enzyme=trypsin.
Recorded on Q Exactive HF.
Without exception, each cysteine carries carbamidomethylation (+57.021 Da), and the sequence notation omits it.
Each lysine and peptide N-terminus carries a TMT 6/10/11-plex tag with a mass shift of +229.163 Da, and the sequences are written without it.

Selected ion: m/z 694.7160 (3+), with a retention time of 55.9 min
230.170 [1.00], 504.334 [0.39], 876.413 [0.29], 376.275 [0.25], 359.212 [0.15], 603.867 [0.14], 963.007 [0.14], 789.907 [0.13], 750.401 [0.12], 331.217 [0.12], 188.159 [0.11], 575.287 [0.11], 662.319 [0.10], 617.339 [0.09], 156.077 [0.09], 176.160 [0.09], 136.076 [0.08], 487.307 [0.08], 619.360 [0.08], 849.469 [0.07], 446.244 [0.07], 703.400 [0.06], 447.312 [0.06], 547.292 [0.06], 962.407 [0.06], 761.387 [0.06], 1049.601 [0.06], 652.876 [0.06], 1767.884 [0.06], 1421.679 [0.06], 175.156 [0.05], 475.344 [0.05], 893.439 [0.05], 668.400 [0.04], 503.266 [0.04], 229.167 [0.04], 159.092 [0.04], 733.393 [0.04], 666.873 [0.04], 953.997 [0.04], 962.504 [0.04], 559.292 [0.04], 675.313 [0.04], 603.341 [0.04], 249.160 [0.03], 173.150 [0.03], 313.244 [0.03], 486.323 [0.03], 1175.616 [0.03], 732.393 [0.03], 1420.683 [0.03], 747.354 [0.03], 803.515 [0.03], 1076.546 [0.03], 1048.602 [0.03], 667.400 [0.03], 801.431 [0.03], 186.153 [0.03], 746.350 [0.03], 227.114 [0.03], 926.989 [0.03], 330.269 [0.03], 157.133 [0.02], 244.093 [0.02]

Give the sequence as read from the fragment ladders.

The precursor sits at m/z 694.7160 with charge 3+, so the neutral mass is 2081.126 Da.

y series from the C-terminal end, starting value H2O + H+ (19.018):
y1 376.275: +357.257 = K(+229.16)
y2 504.334: +128.059 = Q
y3 619.360: +115.026 = D
y4 750.401: +131.041 = M
y5 849.469: +99.068 = V
Spacing between the final y ion and MH+: 1232.66 = a stretch that the mass alone does not identify

In the b series, reading runs from the N-terminus and begins at a proton (1.007):
b1 359.212: +358.205 = E with the terminal +229.16
b2 446.244: +87.032 = S
b3 575.287: +129.043 = E
b4 662.319: +87.032 = S
b5 761.387: +99.068 = V
b6 876.413: +115.026 = D

Given the precursor mass, the b ion at 876.413 and the y ion at 849.469 break bonds that are 357.26 apart: K(+229.16)

The spectrum is assigned to ESESVDKVMDQK, calculated mass 2081.128 Da.

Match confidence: almost certain, 99%
Fragment matches: 230.17 [whole tag], 244.09 [internal-DQ], 331.22 [a1], 359.21 [b1], 376.28 [y1], 446.24 [b2], 486.32 [y2-H2O], 487.31 [y2-NH3], 504.33 [y2], 547.29 [a3], 575.29 [b3], 603.87 [y6++], 617.34 [b7++], 619.36 [y3], 662.32 [b4], 666.87 [b8++], 703.40 [internal-DKVM], 732.39 [b9++], 733.39 [a5], 750.40 [y4], 761.39 [b5], 789.91 [b10++], 849.47 [y5], 876.41 [b6]